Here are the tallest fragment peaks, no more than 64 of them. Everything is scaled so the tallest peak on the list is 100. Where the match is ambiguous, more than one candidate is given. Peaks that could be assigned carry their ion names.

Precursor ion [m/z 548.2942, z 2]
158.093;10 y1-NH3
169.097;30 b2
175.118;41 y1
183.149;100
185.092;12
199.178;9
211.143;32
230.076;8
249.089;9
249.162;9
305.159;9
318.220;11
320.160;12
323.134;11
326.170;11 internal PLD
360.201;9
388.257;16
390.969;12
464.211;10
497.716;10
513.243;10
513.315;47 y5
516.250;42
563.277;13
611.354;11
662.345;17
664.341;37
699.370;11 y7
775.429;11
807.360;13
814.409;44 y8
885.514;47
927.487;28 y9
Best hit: APLDADAPLGR (prob. 85%) or VGYIVVSSDR selected as M+1 (prob. 5%)
The evidence is split between these peptides.
Mods: none | Formula: C47H78N14O16 | Calculated monoisotopic mass: 1094.5720 Da | Mass error: +1.7 ppm | Bond coverage: 5 of 10 | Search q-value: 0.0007 | Protein match: Probable membrane transporter protein (PA1824, Q9I2S1) | Protein's organism: Pseudomonas aeruginosa | Neutral mass: 1094.574 Da

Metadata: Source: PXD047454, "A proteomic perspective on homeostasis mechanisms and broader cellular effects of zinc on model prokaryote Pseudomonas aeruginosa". The origin of the sample is Pseudomonas aeruginosa PAO1. Proteins were cut into peptides with trypsin. Instrument | Q Exactive.